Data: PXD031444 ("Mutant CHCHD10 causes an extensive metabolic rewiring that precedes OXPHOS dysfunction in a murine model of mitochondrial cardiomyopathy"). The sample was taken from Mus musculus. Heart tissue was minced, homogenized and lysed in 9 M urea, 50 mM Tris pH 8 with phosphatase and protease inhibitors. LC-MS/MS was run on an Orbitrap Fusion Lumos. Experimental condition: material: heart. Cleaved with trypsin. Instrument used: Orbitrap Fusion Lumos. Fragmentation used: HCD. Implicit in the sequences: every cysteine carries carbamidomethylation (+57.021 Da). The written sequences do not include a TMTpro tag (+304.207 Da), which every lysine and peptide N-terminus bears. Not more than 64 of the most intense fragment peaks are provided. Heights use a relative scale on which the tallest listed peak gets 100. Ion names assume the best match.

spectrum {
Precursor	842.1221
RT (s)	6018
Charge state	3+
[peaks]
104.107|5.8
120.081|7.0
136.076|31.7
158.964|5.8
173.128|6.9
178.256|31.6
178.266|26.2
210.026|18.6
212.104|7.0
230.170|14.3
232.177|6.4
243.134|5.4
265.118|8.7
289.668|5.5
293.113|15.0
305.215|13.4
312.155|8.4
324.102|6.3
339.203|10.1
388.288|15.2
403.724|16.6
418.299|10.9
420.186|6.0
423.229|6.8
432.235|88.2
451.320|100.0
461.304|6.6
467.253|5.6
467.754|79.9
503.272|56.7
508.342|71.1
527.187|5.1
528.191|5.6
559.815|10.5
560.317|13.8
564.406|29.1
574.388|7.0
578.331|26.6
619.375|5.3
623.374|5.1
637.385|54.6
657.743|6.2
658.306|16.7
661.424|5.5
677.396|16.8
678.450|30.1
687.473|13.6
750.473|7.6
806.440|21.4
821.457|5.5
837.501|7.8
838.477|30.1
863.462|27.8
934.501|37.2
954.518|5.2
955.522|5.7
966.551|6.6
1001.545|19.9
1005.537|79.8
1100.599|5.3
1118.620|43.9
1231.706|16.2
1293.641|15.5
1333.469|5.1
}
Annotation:
| m/z | ion |
|---|---|
| 451.320 | y1 |
| 564.406 | y2 |
| 678.450 | y3 |
| 838.477 | y4 |
| 1001.545 | y5 |
| 1293.641 | y7 |
| 418.299 | b1 |
| 578.331 | b2 |
| 677.396 | b3 |
| 806.440 | b4 |
| 863.462 | b5 |
| 934.501 | b6 |
| 1005.537 | b7 |
| 1118.620 | b8 |
| 1231.706 | b9 |
| 661.424 | y3-NH3 |
| 821.457 | y4-NH3 |
| 560.317 | b2-H2O |
| 1100.599 | b8-H2O |
| 265.118 | internal YE-CO |
| 293.113 | internal YE |
| 324.102 | internal YC |
| 136.076 | imm(Y) |
| 305.215 | cleaved tag |
First choice: LCVEGAALIYEYCNLK
Match probability: 99%
PTMs: only the fixed ones
Chemical formula: C101[13C]14H184N22[15N]4O32S2
Calculated monoisotopic mass: 2523.3362 Da
Cleavages seen: 14 of 15
Protein: L-2-hydroxyglutarate dehydrogenase, mitochondrial (L2hgdh, Q91YP0)
Protein positions: 113-128
Precursor neutral mass: 2523.344 Da